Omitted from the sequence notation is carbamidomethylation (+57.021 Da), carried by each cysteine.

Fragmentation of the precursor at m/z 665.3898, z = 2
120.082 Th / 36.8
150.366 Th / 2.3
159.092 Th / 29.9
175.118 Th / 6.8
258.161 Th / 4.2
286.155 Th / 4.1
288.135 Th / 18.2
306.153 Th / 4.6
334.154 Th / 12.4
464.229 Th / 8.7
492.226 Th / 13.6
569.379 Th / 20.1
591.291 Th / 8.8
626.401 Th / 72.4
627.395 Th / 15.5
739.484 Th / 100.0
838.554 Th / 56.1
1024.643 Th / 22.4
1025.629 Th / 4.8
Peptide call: ASFWVIGPLLAR
Estimated confidence: firm, 99%
Modifications: none; Elemental formula: C65H100N16O14; Monoisotopic mass: 1328.7605 Da; Error: +3.4 ppm; Explained intensity: 94%; Backbone bonds with an ion: 6 of 11; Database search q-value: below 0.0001; Protein: UDP-N-acetylglucosamine 1-carboxyvinyltransferase (murA, Q57F97); Protein positions: 103-114; Taxon: Brucella abortus; Measured neutral mass: 1328.765 Da
Peak identities: imm F 120.082 | imm W 159.092 | y_1 175.118 | WV-CO internal 258.161 | WV internal 286.155 | b_3-H2O 288.135 | FW internal 334.154 | a_4 464.229 | b_4 492.226 | y_5 569.379 | b_5 591.291 | y_6 626.401 | y_7 739.484 | y_8 838.554 | y_9 1024.643

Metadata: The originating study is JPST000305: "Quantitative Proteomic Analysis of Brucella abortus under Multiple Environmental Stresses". Sample organism: Brucella abortus. Experimental condition: strain: 104-M; material: cells. The proteins were cleaved with trypsin. The mass spectrometer was Q Exactive.